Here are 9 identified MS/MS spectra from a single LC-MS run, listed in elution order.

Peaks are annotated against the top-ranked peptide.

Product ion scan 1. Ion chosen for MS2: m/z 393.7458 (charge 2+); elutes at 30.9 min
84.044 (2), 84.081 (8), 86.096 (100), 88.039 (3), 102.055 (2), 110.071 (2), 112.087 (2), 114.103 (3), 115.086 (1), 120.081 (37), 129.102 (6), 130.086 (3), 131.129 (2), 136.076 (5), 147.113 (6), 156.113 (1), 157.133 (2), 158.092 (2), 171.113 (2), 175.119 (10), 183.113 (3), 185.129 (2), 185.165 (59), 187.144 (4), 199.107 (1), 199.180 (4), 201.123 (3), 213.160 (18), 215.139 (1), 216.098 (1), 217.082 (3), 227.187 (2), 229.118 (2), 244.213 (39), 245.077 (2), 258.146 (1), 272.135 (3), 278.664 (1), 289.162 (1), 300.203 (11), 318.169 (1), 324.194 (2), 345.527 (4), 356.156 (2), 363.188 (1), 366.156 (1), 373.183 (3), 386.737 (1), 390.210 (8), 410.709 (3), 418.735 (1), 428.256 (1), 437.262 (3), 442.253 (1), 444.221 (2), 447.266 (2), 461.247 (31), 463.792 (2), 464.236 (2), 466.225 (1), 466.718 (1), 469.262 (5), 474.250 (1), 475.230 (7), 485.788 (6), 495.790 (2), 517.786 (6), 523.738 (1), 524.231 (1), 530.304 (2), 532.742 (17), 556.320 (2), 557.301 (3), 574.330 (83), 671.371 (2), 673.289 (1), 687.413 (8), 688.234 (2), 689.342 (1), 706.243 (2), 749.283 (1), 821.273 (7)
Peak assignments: Imm-L/I = 86.096, Imm-R-17 = 112.087, int(IA-28) = 157.133, y(1)-17 = 158.092, y(1) = 175.119, int(IA) = 185.129, a(2) = 185.165, b(2) = 213.160, int(TN) = 216.098, y(2)-17 = 272.135, y(5)-18^2 = 278.664, y(2) = 289.162, y(3)-17 = 373.183, y(3) = 390.210, y(4)-17 = 444.221, y(4) = 461.247, y(5)-18 = 556.320, y(5)-17 = 557.301, y(5) = 574.330, y(6) = 687.413
Hits:
  VIIATNR, probability 99%
Explained intensity: 57%; Backbone bonds with an ion: 6 of 6; Species: Entamoeba histolytica

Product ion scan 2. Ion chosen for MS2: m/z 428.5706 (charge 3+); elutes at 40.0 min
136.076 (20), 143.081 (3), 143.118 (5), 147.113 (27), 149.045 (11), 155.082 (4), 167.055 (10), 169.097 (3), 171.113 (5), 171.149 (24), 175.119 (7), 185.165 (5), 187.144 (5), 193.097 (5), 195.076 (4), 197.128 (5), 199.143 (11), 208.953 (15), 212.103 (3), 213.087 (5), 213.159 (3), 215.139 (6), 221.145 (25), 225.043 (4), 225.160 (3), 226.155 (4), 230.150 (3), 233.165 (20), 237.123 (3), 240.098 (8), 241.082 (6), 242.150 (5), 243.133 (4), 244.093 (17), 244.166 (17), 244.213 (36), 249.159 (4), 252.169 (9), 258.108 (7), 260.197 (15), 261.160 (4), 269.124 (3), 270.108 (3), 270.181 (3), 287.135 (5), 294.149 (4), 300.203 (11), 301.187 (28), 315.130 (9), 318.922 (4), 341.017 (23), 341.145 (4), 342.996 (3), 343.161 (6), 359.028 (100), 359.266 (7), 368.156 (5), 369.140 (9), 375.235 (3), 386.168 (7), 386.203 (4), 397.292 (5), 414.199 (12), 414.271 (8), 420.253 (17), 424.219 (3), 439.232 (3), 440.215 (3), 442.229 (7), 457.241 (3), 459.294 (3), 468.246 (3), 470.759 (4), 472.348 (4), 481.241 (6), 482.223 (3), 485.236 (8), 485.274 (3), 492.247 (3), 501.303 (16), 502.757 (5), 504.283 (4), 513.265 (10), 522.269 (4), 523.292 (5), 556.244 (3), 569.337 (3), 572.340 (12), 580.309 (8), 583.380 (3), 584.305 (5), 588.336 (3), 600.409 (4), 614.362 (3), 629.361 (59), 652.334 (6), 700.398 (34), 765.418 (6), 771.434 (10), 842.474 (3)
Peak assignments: y(1) = 147.113, a(2) = 171.149, b(2) = 199.143, y(2)-18 = 226.155, y(5)-18^2 = 242.150, int(AGD) = 244.093, y(2) = 244.166, b(3)-18 = 252.169, int(DAA) = 258.108, b(3) = 270.181, int(AGAS) = 287.135, y(3) = 301.187, int(AGDA) = 315.130, int(VAGD) = 343.161, y(4) = 414.271, b(5)-18 = 424.219, b(5) = 442.229, a(6) = 485.274, y(5) = 501.303, b(6) = 513.265, y(6) = 572.340, b(7) = 584.305, y(7) = 629.361, y(8) = 700.398, y(9) = 771.434, y(10) = 842.474
Hits:
  VVAGDAAAGASLGPK, probability 99%
Explained intensity: 37%; Backbone bonds with an ion: 12 of 14; Species: Entamoeba histolytica

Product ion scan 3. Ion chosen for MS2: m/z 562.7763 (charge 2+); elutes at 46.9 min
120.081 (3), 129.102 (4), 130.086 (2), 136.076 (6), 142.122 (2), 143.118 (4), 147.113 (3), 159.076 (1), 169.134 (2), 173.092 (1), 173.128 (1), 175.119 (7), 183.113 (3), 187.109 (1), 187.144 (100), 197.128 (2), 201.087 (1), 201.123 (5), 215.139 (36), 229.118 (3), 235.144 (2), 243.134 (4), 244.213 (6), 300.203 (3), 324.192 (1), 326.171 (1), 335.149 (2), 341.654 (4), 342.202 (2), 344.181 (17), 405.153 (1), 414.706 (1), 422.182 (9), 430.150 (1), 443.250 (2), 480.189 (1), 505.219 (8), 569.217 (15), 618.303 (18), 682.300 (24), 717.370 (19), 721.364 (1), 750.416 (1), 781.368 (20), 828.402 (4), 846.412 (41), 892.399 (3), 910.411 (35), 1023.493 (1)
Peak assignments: y(1) = 175.119, a(2) = 187.144, b(2)-18 = 197.128, int(EV-28) = 201.123, b(2) = 215.139, int(EV) = 229.118, int(LE) = 243.134, int(LEV-18) = 324.192, b(3)-18 = 326.171, y(2) = 335.149, y(5)^2 = 341.654, int(LEV) = 342.202, b(3) = 344.181, y(3)-17 = 405.153, y(3) = 422.182, b(4) = 443.250, y(4)-64 = 505.219, y(4) = 569.217, y(5)-64 = 618.303, y(5) = 682.300, y(6)-64 = 717.370, y(6) = 781.368, y(7)-64 = 846.412, y(7)-18 = 892.399, y(7) = 910.411, y(8) = 1023.493
Hits:
  TLEVLM(ox)SC(cam)R, probability 99%
Explained intensity: 87%; Backbone bonds with an ion: 8 of 8; Species: Entamoeba histolytica

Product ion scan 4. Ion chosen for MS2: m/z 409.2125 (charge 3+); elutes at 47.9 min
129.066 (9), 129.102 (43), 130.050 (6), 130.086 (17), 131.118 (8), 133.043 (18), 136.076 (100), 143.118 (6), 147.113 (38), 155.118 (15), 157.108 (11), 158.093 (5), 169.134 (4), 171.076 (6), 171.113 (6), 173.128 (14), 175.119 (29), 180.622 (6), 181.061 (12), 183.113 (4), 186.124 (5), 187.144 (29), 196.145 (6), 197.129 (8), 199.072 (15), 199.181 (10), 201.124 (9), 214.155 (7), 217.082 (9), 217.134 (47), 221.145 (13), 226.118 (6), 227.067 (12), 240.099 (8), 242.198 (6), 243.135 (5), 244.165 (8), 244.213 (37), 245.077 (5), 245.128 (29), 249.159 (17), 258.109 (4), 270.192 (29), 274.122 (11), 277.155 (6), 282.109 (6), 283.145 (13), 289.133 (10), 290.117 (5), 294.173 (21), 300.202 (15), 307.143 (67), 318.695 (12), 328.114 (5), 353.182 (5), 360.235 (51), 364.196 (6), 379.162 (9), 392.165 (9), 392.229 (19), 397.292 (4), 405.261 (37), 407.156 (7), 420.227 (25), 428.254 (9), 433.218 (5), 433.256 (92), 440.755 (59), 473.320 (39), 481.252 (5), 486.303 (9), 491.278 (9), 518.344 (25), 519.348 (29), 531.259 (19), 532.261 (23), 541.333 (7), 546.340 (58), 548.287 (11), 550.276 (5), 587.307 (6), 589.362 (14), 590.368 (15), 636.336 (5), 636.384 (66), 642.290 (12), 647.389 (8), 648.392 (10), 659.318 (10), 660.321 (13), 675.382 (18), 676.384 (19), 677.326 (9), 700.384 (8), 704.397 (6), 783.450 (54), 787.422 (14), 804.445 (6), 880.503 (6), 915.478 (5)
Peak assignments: Imm-Y = 136.076, y(1)-18 = 157.108, y(1)-17 = 158.093, y(1) = 175.119, y(3)^2 = 180.622, a(2) = 217.082, b(2)-18 = 227.067, b(2) = 245.077, y(7)^3 = 294.173, y(5)^2 = 318.695, b(3)-18 = 328.114, y(3) = 360.235, y(6)^2 = 392.229, y(7)^2 = 440.755, y(4) = 473.320, y(8)^2 = 491.278, y(5) = 636.384, y(6) = 783.450, y(7) = 880.503
Hits:
  EDTPFYIGKR, probability 99%
Explained intensity: 30%; Backbone bonds with an ion: 7 of 9; Species: Entamoeba histolytica
Probable co-eluting peptide: RLYLEQIC(cam)K, charge 3, m/z 408.23; its peaks: y(1) = 147.113, b(2) = 270.192, y(2) = 307.143, y(3) = 420.227, b(3) = 433.256, b(4) = 546.340, y(4) = 548.287, b(5) = 675.382, y(5) = 677.326

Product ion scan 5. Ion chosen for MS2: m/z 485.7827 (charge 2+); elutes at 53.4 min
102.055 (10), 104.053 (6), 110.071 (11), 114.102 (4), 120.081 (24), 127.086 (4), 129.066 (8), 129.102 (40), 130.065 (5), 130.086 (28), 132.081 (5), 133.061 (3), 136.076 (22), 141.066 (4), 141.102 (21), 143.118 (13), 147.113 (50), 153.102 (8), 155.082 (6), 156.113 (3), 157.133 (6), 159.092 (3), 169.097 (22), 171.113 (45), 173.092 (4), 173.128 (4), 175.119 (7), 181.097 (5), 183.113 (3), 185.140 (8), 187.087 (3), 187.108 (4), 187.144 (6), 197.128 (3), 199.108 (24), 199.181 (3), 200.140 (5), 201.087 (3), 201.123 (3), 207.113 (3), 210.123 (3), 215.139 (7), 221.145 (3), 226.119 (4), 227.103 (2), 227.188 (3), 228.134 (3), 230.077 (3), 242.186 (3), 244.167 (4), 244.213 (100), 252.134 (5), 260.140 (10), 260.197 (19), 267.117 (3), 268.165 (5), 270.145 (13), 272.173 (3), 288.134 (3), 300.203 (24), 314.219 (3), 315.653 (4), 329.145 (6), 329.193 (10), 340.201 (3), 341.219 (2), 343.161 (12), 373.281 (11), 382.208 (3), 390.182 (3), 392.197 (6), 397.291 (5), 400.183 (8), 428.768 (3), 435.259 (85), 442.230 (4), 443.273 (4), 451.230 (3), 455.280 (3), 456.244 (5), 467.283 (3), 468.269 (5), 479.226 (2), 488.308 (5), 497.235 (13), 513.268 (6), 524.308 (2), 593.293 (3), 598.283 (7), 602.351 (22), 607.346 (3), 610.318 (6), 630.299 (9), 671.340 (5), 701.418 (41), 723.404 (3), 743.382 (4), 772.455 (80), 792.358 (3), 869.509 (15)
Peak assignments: y(1)-18 = 129.102, y(1)-17 = 130.086, int(PA-28) = 141.102, y(1) = 147.113, int(PA) = 169.097, a(2) = 171.113, b(2)-18 = 181.097, b(2) = 199.108, int(ND) = 230.077, y(2)-18 = 242.186, b(3)-18 = 252.134, y(2) = 260.197, int(PAV) = 268.165, b(3) = 270.145, int(VND) = 329.145, int(NDL) = 343.161, y(3) = 373.281, int(PAVN) = 382.208, int(AVND) = 400.183, y(8)^2 = 435.259, int(VNDL) = 442.230, int(NDLL) = 456.244, y(4) = 488.308, int(PAVND) = 497.235, b(6) = 598.283, y(5) = 602.351, int(PAVNDL) = 610.318, y(6) = 701.418, y(7) = 772.455, y(8) = 869.509
Hits:
  TPAVNDLLK, probability 99%
Explained intensity: 56%; Backbone bonds with an ion: 8 of 8; Species: Entamoeba histolytica

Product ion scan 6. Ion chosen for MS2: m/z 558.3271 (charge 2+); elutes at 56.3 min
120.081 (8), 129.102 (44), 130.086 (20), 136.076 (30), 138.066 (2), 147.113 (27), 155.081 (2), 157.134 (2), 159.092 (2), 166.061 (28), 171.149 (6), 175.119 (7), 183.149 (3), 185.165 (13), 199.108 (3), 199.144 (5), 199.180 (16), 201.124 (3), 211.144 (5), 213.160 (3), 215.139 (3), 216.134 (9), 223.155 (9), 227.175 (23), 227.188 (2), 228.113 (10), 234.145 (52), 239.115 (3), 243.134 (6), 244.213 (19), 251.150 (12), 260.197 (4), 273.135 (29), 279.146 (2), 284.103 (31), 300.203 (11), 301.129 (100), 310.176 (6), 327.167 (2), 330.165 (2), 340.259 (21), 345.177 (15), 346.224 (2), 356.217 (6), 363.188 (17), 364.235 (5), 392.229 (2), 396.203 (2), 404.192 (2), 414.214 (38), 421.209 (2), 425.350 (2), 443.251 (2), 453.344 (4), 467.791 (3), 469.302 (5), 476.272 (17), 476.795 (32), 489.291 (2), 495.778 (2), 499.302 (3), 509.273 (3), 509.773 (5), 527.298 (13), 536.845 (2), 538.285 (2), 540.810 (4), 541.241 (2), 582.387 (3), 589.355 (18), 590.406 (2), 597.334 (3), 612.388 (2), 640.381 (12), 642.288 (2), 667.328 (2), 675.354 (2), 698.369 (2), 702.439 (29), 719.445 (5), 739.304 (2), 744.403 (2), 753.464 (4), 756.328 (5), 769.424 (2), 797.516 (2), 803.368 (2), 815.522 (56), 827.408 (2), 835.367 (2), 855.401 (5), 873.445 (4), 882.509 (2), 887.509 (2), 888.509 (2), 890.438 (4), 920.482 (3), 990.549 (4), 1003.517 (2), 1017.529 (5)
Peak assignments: y(1)-18 = 129.102, y(1)-17 = 130.086, Imm-Y = 136.076, y(1) = 147.113, int(LI-28) = 199.180, int(IE-28) = 215.139, y(2)-18 = 216.134, int(HL-28) = 223.155, int(LI) = 227.175, y(2) = 234.145, int(IE) = 243.134, int(HL) = 251.150, a(2) = 273.135, b(2) = 301.129, int(IES) = 330.165, int(LIL) = 340.259, y(3)-18 = 345.177, int(LIE) = 356.217, y(3) = 363.188, int(HLI) = 364.235, b(3)-18 = 396.203, b(3) = 414.214, int(LIES) = 443.251, int(LILI) = 453.344, y(8)-18^2 = 467.791, int(ILIE) = 469.302, y(4) = 476.272, y(8)^2 = 476.795, a(4) = 499.302, b(4) = 527.298, y(5) = 589.355, a(5) = 612.388, b(5) = 640.381, y(6) = 702.439, b(6) = 753.464, y(7)-18 = 797.516, y(7) = 815.522, b(7) = 882.509
Hits:
  YHLILIESK, probability 99%
Explained intensity: 71%; Backbone bonds with an ion: 8 of 8

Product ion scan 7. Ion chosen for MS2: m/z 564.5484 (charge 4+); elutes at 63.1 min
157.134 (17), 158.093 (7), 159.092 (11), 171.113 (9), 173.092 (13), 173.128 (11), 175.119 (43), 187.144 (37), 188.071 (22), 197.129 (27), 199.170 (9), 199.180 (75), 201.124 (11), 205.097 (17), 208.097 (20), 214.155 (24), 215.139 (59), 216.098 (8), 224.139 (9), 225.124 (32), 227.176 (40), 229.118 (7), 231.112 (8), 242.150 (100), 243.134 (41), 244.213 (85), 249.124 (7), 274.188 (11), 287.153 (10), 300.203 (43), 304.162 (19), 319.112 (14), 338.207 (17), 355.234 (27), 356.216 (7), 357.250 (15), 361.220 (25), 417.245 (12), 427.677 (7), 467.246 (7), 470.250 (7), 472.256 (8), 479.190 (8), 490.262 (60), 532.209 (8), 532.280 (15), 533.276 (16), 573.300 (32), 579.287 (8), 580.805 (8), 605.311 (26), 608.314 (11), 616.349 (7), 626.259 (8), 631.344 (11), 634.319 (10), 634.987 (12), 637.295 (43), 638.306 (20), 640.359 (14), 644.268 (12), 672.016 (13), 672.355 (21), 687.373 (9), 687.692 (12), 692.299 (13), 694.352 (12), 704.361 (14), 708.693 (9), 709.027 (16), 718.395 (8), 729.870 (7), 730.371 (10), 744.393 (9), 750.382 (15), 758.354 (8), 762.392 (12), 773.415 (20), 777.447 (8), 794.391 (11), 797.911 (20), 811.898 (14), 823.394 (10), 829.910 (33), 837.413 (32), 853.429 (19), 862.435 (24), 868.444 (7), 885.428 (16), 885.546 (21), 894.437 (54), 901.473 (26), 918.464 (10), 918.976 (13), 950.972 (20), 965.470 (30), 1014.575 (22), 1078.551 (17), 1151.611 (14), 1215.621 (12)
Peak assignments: y(1)-17 = 158.093, y(1) = 175.119, a(2) = 214.155, b(2)-18 = 224.139, b(2)-17 = 225.124, b(2) = 242.150, y(2) = 274.188, b(3)-17 = 338.207, b(3) = 355.234, int(LLE) = 356.216, y(3) = 361.220, y(4)-18 = 472.256, y(4) = 490.262, y(5)-64 = 573.300, b(10)-17^2 = 580.805, y(10)^2 = 608.314, y(16)^3 = 634.319, y(5) = 637.295, y(11)-64^2 = 640.359, y(17)^3 = 672.016, y(11)^2 = 672.355, b(18)^3 = 694.352, y(12)^2 = 729.870, y(12)^2 isotope = 730.371, b(13)-18^2 = 744.393, y(6) = 750.382, y(13)-64^2 = 762.392, y(7)-64 = 773.415, y(13)^2 = 794.391, y(14)-64^2 = 797.911, y(14)^2 = 829.910, y(7) = 837.413, y(15)-64^2 = 862.435, y(15)-18^2 = 885.428, y(15)^2 = 894.437, y(8)-64 = 901.473, y(16)-64^2 = 918.976, y(16)^2 = 950.972, y(8) = 965.470, y(9) = 1078.551, y(10)-64 = 1151.611, y(10) = 1215.621
Hits:
  LQLLEAEDKHIQSLM(ox)ESVR, probability 99%
Explained intensity: 48%; Backbone bonds with an ion: 17 of 18; Species: Entamoeba histolytica

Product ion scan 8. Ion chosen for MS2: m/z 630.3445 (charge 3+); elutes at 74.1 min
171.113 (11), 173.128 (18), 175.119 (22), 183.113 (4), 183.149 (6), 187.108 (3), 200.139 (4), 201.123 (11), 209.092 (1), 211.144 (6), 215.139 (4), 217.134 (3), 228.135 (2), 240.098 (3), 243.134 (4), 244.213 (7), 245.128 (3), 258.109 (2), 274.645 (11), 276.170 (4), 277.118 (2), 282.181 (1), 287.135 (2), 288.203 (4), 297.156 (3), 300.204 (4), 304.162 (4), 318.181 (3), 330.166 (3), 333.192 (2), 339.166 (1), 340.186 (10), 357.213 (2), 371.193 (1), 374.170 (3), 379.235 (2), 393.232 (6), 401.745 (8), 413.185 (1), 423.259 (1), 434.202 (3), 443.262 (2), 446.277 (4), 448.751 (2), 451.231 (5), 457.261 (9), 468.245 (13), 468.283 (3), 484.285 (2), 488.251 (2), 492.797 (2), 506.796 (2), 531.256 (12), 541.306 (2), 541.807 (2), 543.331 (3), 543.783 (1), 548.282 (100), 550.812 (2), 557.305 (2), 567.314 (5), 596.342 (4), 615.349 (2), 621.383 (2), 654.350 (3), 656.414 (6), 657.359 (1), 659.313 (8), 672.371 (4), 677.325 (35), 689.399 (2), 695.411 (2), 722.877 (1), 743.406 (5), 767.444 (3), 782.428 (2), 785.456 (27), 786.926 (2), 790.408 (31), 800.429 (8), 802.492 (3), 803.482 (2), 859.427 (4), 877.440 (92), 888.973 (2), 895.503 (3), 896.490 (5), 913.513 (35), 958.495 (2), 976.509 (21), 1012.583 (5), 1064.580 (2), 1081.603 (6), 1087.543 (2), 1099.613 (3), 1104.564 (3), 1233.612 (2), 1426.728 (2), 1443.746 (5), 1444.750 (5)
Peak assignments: b(2) = 171.113, int(SL-28) = 173.128, y(1) = 175.119, int(SL-18) = 183.113, int(PL-28) = 183.149, int(VS) = 187.108, int(QV-28) = 200.139, int(SL) = 201.123, int(PL) = 211.144, int(LE-28) = 215.139, int(PF-28) = 217.134, int(QV) = 228.135, int(EQ-18) = 240.098, int(LE) = 243.134, int(PF) = 245.128, int(EQ) = 258.109, y(4)^2 = 274.645, int(FK) = 276.170, int(FE) = 277.118, y(2)-17 = 287.135, y(2) = 304.162, b(3) = 318.181, int(SLE) = 330.166, int(GFK) = 333.192, y(5)^2 = 339.166, int(PLE) = 340.186, int(LEQ) = 371.193, int(EPF) = 374.170, b(7)^2 = 393.232, y(3)-17 = 434.202, b(4) = 446.277, b(8)-17^2 = 448.751, y(3) = 451.231, b(8)^2 = 457.261, int(PLEQ) = 468.245, int(KPLE) = 468.283, b(9)^2 = 506.796, y(4)-17 = 531.256, b(10)-18^2 = 541.306, b(10)-18^2 isotope = 541.807, b(5) = 543.331, y(9)-18^2 = 543.783, y(4) = 548.282, int(PLEQV) = 567.314, int(PLEQVS) = 654.350, b(6) = 656.414, y(5)-18 = 659.313, y(5) = 677.325, b(7)-18 = 767.444, b(7) = 785.456, y(6) = 790.408, y(7)-18 = 859.427, y(7) = 877.440, b(8)-18 = 895.503, b(8)-17 = 896.490, b(8) = 913.513, y(8)-18 = 958.495, y(8) = 976.509, b(9) = 1012.583, b(10)-18 = 1081.603, y(9)-17 = 1087.543, b(10) = 1099.613, y(9) = 1104.564, y(10) = 1233.612, y(12)-17 = 1426.728, y(12) = 1443.746, y(12) isotope = 1444.750
Hits:
  LGFKPLEQVSLEPFER, probability 99%
Explained intensity: 87%; Backbone bonds with an ion: 14 of 15; Species: Entamoeba histolytica

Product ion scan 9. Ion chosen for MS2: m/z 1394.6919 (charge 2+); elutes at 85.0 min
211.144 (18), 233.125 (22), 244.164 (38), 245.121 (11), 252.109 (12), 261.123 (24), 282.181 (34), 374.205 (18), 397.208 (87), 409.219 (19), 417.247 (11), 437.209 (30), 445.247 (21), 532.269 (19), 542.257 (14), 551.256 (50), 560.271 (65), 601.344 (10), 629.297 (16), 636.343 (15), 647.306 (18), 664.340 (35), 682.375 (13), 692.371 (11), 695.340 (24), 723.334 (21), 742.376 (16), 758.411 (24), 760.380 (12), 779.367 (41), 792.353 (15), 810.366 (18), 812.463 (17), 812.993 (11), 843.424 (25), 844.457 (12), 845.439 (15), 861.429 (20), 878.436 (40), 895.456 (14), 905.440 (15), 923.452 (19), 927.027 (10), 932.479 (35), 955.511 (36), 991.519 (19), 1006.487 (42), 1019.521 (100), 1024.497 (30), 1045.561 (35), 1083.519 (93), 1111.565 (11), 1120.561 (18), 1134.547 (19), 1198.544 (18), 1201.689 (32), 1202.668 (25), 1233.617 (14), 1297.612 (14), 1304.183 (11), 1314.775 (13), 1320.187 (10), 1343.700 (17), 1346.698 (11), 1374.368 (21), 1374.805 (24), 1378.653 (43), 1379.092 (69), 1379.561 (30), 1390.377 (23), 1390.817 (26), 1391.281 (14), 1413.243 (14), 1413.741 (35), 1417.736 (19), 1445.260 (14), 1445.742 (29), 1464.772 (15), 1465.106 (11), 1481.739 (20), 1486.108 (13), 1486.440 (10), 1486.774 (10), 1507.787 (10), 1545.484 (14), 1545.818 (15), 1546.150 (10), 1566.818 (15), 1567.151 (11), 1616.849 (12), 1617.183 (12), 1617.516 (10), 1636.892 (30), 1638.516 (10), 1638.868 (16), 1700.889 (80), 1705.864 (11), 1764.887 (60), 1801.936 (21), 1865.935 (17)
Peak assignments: a(2) = 233.125, y(2) = 244.164, b(2) = 261.123, int(PLA) = 282.181, b(3) = 374.205, int(PLAD) = 397.208, a(4) = 417.247, b(4) = 445.247, b(5)-18 = 542.257, b(5) = 560.271, int(PLADYS) = 647.306, a(6) = 695.340, b(6) = 723.334, b(7)-18 = 792.353, b(7) = 810.366, a(8) = 895.456, b(8)-18 = 905.440, b(8) = 923.452, b(9)-18 = 1006.487, y(9)-64 = 1019.521, b(9) = 1024.497, y(9) = 1083.519, y(10)-64 = 1134.547, y(10) = 1198.544, y(11)-64 = 1233.617, y(11) = 1297.612, y(12)-64 = 1346.698, y(13)-64 = 1417.736, y(13) = 1481.739, y(16)-64 = 1700.889, b(16) = 1705.864, y(16) = 1764.887, y(17)-64 = 1801.936, y(17) = 1865.935
Hits:
  YPLADYSLTPSVAIVDPM(ox)FTM(ox)SLPK, probability 99%
Explained intensity: 44%; Backbone bonds with an ion: 13 of 24

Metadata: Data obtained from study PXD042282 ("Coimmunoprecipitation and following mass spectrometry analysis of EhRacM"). Sample organism: Entamoeba histolytica HM-1:IMSS. The peptides come from proteins digested with trypsin. Mass spectrometer: Orbitrap Fusion Lumos.